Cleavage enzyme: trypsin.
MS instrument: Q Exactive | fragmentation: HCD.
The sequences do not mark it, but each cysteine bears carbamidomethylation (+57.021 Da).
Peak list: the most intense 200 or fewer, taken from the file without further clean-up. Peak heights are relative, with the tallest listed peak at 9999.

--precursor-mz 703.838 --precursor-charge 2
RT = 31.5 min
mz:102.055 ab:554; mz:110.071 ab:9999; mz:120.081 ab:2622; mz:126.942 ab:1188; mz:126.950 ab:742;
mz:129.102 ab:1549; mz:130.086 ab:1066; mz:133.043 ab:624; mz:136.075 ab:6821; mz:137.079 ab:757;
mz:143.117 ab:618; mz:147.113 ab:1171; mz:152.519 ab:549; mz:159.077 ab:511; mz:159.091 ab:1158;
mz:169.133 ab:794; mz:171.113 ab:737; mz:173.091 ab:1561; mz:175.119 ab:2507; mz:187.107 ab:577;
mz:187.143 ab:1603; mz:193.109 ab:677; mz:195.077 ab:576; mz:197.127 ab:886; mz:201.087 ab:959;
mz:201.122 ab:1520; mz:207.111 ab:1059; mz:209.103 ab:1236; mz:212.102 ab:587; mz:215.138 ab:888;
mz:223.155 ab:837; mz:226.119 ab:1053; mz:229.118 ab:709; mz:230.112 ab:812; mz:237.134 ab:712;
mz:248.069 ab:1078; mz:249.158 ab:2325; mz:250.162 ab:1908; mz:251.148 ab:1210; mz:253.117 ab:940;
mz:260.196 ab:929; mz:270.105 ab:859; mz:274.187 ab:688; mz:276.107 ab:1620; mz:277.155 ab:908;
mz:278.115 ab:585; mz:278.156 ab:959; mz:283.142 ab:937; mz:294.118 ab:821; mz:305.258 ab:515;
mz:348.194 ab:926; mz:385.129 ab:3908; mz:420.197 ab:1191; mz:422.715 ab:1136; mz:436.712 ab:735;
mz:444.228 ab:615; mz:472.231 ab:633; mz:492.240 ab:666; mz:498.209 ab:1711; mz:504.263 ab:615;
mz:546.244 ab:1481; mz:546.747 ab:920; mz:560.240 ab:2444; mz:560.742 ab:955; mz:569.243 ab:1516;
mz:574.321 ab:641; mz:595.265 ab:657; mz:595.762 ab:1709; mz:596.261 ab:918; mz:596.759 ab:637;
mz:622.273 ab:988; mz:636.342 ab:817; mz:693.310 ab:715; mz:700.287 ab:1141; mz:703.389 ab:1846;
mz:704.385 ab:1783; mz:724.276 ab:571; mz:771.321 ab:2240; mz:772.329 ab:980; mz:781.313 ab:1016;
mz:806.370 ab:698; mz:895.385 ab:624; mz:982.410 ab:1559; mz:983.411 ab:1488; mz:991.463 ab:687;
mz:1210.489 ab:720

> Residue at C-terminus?
Valine [V].

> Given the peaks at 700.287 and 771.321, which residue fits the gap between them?
The two peaks differ by 71.034; this matches alanine (A), residue mass 71.037.

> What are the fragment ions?
636.34 y6, 248.07 b2, 385.13 b3, 498.21 b4, 569.24 b5, 700.29 b6, 771.32 b7, 982.41 b9, 560.24 b10++, 595.76 b11++, 420.20 internal APNH, 110.07 imm H, 133.04 imm C(cam), 560.74 b10++ 13C, 596.26 b11++ 13C, 596.76 b11++ 13C2, 772.33 b7 13C, 983.41 b9 13C

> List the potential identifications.
1. SCHLAMAPNHAVV (prob. 0.99)

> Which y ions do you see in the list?
y6.

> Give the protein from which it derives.
Lactotransferrin (LTF, P02788), residues 607 to 619.

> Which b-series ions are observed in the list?
b2, b3, b4, b5, b6, b7, b9, b10 and b11.

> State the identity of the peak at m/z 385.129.
It is b3 at m/z 385.129: the first 3 residues (SCH), charge 1+.